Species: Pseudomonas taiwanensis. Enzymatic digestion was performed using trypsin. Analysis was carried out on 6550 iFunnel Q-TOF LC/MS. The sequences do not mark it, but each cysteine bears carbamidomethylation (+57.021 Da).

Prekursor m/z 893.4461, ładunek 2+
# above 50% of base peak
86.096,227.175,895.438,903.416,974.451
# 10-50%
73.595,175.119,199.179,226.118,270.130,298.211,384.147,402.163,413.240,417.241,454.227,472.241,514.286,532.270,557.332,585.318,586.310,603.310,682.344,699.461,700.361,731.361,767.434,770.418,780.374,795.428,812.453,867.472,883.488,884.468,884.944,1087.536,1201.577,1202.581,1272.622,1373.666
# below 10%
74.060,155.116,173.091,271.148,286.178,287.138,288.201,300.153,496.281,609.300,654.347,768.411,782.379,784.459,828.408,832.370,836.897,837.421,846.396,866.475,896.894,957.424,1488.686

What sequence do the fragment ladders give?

The 2+ precursor at m/z 893.4461 corresponds to a neutral mass of 1784.878 Da.

Reading from the C-terminal end, the y series starts at water plus a proton (19.018):
y1 175.119: +156.101 = R
y2 288.201: +113.082 = L/I
y3 417.241: +129.040 = E
y4 532.270: +115.029 = D
y5 603.310: +71.040 = A
y6 731.361: +128.051 = Q
y7 846.396: +115.035 = D
y8 903.416: +57.020 = G
y9 974.451: +71.035 = A
y10 1087.536: +113.085 = L/I
y11 1201.577: +114.041 = N
y12 1272.622: +71.045 = A
y13 1373.666: +101.044 = T
y14 1488.686: +115.020 = D
How far from the last y ion to MH+? 297.20 = a gap (residues unknown)

Stepping through the b ions from the N-terminus, beginning from a proton (1.007):
b2 227.175: +226.168 = a gap consistent with L/I + L/I
b3 298.211: +71.036 = A
b4 413.240: +115.029 = D
b5 514.286: +101.046 = T
b6 585.318: +71.032 = A
b8 812.453: +227.135 = possibly A + R, or L/I + N, or Q + V
b9 883.488: +71.035 = A

Putting the steps together: <226.168>ADTANLAGDQADELR. This is not a full sequence. Each L may be isoleucine.

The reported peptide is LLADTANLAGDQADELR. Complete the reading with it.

226.168: LL, 226.168 by calculation
Total: 1784.890 Da calculated, 1784.878 Da from the precursor.

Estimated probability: 99%
Ion assignments: {"imm(T)": 74.060, "imm(L/I)": 86.096, "internal TA": 173.091, "y1": 175.119, "a2": 199.179, "b2": 227.175, "y2": 288.201, "b3": 298.211, "internal LAD": 300.153, "internal DTAN": 402.163, "b4": 413.240, "y3": 417.241, "b5-H2O": 496.281, "b5": 514.286, "y4": 532.270, "a6": 557.332, "b6": 585.318, "y5": 603.310, "b7-NH3": 682.344, "y6": 731.361, "y15^2": 780.374, "a8": 784.459, "b8-NH3": 795.428, "b8": 812.453, "y16-NH3^2": 828.408, "y16^2": 836.897, "y7": 846.396, "b9-NH3": 866.475, "b9": 883.488, "precursor-NH3^2": 884.944, "y8": 903.416, "y9-NH3": 957.424, "y9": 974.451, "y10": 1087.536, "y11": 1201.577, "y11 iso1": 1202.581, "y12": 1272.622, "y13": 1373.666, "y14": 1488.686}